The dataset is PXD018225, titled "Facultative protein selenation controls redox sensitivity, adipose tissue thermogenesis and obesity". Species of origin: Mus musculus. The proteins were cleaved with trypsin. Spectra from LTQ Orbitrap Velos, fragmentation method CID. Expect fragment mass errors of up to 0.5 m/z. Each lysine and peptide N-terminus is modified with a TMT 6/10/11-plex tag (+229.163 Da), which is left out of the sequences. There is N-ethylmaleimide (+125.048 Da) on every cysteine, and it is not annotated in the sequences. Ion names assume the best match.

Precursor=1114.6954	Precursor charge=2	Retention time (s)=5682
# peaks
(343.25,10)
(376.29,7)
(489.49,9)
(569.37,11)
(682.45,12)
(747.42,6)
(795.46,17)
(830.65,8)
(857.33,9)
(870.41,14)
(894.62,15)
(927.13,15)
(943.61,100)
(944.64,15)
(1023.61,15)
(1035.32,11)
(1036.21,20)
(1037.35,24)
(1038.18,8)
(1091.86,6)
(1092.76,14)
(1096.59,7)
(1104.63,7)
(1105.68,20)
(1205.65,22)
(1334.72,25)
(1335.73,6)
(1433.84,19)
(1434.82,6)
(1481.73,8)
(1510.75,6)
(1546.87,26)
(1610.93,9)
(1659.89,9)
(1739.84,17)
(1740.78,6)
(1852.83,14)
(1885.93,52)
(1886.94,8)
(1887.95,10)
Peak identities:
y1 +K 376.29
y2 +I 489.49
y4 +EE 747.42
y5 +K 1104.63
y6 +T 1205.65
y7 +E 1334.72
y8 +V 1433.84
y9 +L 1546.87
y10 +I 1659.89
y10++ 830.65
y12 +PE 1885.93
y12++ 943.61
b1 +L 343.25
b3 +PE 569.37
b4 +I 682.45
b5 +L 795.46
b6 +V 894.62
b7 +E 1023.61
b9 +TK 1481.73
b10 +E 1610.93
b11 +E 1739.84
b11++ 870.41
b12 +I 1852.83
b12++ 927.13
a8 1096.59
precursor-H2O++ 1105.68
y7 isotope 1335.73
y8 isotope 1434.82
b11 isotope 1740.78
y12 isotope 1886.94
First choice: LPEILVETKEEIK, 99%
Modified residues: only the fixed ones | Formula: C94[13C]12H181N18[15N]3O29 | Calculated mass: 2227.3648 Da | Precursor error: +5.1 ppm | Cleavages seen: 11 of 12 | Taxon: Mus musculus | Order not fixed by the main ion series: P2-E3